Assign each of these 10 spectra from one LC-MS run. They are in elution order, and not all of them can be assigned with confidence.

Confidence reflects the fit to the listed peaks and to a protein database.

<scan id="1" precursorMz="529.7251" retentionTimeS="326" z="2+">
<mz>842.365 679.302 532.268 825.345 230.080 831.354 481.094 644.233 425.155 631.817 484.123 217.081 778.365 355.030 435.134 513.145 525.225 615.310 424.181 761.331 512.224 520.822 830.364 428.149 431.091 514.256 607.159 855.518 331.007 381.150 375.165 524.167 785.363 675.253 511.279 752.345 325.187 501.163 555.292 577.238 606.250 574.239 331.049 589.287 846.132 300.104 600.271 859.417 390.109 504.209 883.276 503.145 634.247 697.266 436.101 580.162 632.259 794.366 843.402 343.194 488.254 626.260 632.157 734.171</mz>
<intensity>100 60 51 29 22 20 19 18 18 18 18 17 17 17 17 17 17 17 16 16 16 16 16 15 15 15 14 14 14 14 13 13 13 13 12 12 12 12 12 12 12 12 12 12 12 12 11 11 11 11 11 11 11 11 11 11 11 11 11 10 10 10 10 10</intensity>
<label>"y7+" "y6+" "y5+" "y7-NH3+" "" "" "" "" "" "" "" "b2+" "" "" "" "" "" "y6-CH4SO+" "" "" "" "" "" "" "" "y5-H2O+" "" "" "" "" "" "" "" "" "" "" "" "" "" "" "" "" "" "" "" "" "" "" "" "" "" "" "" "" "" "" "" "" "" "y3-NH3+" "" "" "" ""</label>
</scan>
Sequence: SEYM[Oxidation]DGNVK (very likely, 90%)
From protein: Aminopeptidase N (ANPEP, P79098) | Species: Bos taurus | Observed mass: 1057.436 Da

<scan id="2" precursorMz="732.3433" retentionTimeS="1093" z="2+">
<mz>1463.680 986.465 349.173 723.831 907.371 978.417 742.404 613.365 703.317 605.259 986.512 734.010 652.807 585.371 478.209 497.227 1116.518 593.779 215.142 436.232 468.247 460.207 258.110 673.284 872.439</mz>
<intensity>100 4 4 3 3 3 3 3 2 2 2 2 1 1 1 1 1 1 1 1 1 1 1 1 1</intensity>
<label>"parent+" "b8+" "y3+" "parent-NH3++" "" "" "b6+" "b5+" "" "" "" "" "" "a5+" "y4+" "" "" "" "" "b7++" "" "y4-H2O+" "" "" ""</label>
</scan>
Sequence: RELTLEEDESDK (very likely, 90%)
From protein: NLR family pyrin domain containing 8 (NLRP8, E1BL33) | Species: Bos taurus | Observed mass: 1462.672 Da

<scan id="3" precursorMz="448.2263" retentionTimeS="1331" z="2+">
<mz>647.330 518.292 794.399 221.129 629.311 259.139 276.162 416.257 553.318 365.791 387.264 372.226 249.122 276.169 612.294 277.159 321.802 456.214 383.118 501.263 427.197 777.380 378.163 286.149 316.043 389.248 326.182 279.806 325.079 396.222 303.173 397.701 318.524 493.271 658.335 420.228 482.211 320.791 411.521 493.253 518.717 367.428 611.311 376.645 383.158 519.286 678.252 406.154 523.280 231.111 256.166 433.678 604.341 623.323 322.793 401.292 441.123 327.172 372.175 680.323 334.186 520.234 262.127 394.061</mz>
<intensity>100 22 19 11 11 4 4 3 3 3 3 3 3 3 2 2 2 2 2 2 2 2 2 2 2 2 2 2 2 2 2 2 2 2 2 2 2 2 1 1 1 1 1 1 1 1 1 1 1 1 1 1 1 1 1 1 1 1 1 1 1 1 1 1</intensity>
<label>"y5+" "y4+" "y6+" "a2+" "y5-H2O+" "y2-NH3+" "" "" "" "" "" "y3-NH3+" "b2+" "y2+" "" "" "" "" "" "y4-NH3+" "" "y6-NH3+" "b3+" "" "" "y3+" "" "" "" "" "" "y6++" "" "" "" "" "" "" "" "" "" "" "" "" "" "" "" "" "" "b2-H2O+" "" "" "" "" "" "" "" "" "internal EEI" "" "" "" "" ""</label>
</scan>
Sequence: TFEEITR (near certain, 99%)
From protein: Solute carrier family 2, facilitated glucose transporter member 3 (SLC2A3, P58352) | Species: Bos taurus | Observed mass: 894.438 Da

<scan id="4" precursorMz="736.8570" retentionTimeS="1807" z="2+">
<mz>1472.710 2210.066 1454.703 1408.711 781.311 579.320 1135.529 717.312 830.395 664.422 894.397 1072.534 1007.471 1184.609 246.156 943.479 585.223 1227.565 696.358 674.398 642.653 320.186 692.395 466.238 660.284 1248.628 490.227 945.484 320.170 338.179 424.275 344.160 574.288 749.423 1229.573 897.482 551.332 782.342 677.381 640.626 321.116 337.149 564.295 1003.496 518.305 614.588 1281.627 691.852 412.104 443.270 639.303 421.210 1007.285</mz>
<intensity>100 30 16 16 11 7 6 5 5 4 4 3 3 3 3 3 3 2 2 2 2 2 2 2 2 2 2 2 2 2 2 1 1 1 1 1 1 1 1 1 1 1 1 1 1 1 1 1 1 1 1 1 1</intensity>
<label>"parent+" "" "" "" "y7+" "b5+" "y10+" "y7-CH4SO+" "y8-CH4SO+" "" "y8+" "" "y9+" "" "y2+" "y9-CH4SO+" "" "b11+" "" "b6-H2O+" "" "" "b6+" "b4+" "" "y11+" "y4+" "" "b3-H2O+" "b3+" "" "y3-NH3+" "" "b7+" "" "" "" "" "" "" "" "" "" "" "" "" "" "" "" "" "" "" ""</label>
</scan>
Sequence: HSIQLLGM[Oxidation]SEDAR (near certain, 99%)
From protein: NLR family pyrin domain containing 14 (NLRP14, A0A3Q1LRH3) | Species: Bos taurus | Observed mass: 1471.699 Da

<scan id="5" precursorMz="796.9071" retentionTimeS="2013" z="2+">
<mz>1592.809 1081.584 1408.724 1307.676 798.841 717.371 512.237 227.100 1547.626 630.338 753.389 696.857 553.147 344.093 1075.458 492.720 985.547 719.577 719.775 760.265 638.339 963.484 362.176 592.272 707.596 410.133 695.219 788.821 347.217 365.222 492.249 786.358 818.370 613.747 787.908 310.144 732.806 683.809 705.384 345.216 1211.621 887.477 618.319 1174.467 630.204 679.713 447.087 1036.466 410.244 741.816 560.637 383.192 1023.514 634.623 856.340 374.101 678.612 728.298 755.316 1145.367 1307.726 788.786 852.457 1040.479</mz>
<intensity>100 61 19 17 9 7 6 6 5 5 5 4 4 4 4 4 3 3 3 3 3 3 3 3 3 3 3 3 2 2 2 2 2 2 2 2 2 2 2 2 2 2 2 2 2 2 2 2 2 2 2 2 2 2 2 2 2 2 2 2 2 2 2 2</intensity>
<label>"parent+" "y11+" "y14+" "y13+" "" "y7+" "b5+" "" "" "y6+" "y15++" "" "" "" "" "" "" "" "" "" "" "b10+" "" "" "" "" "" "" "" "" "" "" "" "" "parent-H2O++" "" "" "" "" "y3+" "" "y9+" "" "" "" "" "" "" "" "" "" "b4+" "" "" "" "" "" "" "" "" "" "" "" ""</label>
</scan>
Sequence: SPTPEPPAVSPSTPTK (near certain, 99%)
From protein: MYB binding protein 1a (MYBBP1A, E1BKX3) | Species: Bos taurus | Observed mass: 1591.800 Da

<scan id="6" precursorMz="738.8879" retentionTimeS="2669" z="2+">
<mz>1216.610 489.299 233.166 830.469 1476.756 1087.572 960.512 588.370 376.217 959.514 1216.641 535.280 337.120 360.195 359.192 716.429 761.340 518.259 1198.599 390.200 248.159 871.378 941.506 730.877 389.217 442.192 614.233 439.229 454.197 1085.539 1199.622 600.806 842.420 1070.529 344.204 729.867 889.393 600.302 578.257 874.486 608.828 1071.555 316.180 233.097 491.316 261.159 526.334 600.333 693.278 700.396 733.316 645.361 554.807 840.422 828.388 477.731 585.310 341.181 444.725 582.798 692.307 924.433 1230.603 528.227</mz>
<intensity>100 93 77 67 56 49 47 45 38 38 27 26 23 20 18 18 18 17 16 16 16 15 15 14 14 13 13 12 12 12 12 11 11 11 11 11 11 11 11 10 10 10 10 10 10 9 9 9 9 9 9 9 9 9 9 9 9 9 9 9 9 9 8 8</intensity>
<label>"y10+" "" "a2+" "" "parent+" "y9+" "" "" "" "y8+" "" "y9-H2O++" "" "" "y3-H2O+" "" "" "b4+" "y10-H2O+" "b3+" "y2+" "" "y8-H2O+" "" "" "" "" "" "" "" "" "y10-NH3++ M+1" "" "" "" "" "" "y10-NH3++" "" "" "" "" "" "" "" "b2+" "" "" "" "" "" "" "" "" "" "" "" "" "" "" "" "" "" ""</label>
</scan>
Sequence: FLEQQNQVLETK (toss-up, 60%); or FLEQQNQVLQTK at M+1 (long shot, 10%)
Observed mass: 1475.761 Da

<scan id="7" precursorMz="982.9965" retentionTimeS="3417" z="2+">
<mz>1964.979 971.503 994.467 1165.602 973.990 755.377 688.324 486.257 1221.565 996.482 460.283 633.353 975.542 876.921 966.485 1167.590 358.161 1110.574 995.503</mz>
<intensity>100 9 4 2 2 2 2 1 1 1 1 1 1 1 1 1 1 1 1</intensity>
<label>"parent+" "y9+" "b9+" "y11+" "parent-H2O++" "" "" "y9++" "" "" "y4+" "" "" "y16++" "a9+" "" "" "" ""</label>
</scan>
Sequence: VLTEEDIGHPEIGDAITR (toss-up, 60%)
Observed mass: 1963.978 Da

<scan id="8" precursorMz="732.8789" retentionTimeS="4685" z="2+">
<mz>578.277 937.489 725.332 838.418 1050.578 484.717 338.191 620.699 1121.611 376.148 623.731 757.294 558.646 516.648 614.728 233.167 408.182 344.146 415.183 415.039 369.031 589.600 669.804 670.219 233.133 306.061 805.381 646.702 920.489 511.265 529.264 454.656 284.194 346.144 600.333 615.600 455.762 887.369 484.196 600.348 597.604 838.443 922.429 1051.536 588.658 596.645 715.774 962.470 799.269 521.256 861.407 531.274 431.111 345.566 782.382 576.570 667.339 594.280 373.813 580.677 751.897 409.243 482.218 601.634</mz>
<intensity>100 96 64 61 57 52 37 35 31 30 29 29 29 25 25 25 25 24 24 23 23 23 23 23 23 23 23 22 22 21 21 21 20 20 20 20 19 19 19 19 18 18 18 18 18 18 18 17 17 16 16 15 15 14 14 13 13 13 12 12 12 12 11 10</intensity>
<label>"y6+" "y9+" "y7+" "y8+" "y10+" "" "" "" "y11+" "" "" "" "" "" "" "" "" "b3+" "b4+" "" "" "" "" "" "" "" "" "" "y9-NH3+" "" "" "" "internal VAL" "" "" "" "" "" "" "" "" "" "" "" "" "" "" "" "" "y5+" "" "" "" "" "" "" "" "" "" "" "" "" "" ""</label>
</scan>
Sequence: DEVALVLFGTDGTK (near certain, 99%)
From protein: X-ray repair cross-complementing protein 5 (XRCC5, A0AAA9T9H6) | Species: Bos taurus | Observed mass: 1463.743 Da

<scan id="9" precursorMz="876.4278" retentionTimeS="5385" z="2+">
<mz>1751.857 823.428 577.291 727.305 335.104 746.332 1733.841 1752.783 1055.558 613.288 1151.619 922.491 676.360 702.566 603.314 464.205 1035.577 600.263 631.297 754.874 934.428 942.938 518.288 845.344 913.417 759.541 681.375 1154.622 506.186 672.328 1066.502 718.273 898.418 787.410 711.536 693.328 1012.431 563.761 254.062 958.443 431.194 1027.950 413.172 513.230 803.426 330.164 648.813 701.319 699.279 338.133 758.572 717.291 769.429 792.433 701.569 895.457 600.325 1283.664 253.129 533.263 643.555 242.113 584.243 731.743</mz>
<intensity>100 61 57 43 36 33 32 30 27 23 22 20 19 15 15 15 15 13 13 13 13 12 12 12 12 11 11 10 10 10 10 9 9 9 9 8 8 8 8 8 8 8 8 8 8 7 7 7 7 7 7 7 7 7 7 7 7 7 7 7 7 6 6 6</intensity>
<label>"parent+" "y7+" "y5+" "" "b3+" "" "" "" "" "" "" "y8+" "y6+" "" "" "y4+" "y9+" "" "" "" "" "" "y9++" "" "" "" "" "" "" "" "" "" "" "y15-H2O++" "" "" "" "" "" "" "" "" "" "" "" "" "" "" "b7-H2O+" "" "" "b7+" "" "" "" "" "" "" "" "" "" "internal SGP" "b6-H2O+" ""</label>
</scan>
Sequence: C[Carbamidomethyl]SSGPLDLVFVIDSSR (very likely, 90%)
From protein: Matrilin-4 (MATN4, A0AAA9SCN4) | Species: Bos taurus | Observed mass: 1750.841 Da

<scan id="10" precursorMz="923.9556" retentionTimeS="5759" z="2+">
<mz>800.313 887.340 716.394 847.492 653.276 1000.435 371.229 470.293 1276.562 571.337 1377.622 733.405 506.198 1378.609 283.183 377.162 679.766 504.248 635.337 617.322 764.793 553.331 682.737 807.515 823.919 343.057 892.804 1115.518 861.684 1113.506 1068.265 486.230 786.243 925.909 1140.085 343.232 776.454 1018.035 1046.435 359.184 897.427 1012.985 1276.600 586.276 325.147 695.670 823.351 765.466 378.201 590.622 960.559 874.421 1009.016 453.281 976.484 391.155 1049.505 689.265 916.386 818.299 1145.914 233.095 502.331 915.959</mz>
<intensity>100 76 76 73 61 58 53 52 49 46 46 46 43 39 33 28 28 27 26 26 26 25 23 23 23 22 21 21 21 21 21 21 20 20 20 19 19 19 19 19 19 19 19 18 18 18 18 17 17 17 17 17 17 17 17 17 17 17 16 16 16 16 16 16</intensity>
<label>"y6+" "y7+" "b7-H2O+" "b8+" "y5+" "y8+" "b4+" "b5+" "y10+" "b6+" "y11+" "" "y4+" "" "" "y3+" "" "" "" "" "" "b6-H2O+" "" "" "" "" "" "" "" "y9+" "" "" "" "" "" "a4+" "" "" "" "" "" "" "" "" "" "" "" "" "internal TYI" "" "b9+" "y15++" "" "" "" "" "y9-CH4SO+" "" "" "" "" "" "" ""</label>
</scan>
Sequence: VISAVTYIISM[Oxidation]FEDDK (near certain, 99%)
From protein: Glutamyl aminopeptidase (ENPEP, Q32LQ0) | Species: Bos taurus | Observed mass: 1845.897 Da

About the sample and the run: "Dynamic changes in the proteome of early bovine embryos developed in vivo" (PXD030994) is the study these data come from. Species of origin: Bos taurus. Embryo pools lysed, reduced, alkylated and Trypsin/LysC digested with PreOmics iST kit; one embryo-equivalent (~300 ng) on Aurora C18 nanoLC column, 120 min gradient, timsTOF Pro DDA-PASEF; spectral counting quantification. Experimental condition: strain: Holstein (donor dams); material: pooled embryos; setting: developed in vivo; time: blastocyst. Proteolysis was carried out with trypsin. Run on timsTOF Pro.